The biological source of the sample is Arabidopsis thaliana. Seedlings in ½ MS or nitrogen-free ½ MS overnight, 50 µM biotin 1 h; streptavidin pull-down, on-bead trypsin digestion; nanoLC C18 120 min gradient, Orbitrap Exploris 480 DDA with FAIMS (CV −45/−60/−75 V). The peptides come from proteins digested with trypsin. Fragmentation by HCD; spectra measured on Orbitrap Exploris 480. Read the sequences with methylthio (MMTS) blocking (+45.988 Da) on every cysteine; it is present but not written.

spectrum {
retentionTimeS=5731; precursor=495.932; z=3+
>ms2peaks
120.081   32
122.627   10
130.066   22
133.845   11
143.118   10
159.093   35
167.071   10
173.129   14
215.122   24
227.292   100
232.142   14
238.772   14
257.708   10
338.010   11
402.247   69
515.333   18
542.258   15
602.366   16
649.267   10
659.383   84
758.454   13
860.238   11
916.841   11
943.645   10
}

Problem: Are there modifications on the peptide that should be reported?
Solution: No, nothing to report.

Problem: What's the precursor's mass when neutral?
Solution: 1484.774 Da, from (m/z − 1.00728) × 3.

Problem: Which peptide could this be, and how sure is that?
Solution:
* AGGLNEWVGSIGLGR - 0.99

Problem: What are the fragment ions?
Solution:
- imm W, 159.09
- y(2), 232.14
- y(4), 402.25
- y(5), 515.33
- b(6), 542.26
- y(6), 602.37
- y(7), 659.38
- y(8), 758.45

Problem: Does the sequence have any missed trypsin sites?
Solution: None.